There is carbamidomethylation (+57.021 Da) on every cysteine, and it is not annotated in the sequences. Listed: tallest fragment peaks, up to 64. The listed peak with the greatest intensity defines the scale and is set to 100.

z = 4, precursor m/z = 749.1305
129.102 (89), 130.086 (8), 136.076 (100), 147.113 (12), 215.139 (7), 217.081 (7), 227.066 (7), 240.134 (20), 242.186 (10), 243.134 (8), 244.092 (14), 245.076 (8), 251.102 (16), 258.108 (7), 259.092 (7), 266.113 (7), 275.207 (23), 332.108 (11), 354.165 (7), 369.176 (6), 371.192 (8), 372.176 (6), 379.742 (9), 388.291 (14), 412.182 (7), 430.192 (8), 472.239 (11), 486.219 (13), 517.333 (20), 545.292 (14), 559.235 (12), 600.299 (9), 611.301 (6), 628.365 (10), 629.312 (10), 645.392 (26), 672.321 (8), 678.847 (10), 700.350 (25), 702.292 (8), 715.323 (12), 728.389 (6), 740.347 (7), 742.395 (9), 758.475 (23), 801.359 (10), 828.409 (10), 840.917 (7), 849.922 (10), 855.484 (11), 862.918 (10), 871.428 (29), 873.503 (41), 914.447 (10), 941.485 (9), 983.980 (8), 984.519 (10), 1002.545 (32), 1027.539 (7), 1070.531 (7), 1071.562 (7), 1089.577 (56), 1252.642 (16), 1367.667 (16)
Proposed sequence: (carb)-EKEELELLKEDVQDYSEDLQEIKK
Estimated confidence: 99%
Could also be: none
Precursor error: +5.5 ppm
Share of listed intensity explained: 83%
Bond coverage: 18 of 23
From protein: Mitochondrial proton/calcium exchanger protein (LETM1, O95202)
Species: Homo sapiens
Peak annotations: 129.102 y1-18, 130.086 y1-17, 136.076 immonium Y, 147.113 y1, 215.139 int EL-28, 217.081 int SE, 227.066 int ED-18, 242.186 int LK, 243.134 int EL, 244.092 int QD, 245.076 int ED, 251.102 int YS, 258.108 int QE, 259.092 int EE, 275.207 y2, 332.108 int SED, 354.165 int EEL-18, 371.192 int LQE, 372.176 int EEL, 379.742 y6(2+), 388.291 y3, 412.182 b3-18, 430.192 b3, 472.239 int KEDV, 486.219 int EDLQ, 517.333 y4, 545.292 y9(2+), 559.235 b4, 628.365 y5-17, 645.392 y5, 672.321 b5, 700.350 b11(2+), 758.475 y6, 801.359 b6, 855.484 y7-18, 862.918 b14-17(2+), 871.428 b14(2+), 873.503 y7, 914.447 b7, 983.980 y16(2+), 1002.545 y8, 1071.562 y9-18, 1089.577 y9, 1252.642 y10, 1367.667 y11

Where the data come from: Sample organism: Homo sapiens. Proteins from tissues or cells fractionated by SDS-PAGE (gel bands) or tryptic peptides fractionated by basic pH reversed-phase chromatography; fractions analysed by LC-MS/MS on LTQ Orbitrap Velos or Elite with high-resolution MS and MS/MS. Experimental condition: clinical group: histologically normal; time: fetal; material: testis; extract: basic reversed-phase peptide fractionation; method: basic reversed-phase fractionation, LTQ Orbitrap Elite; fraction: 11. Digestion: trypsin. Tandem mass spectra were obtained by HCD.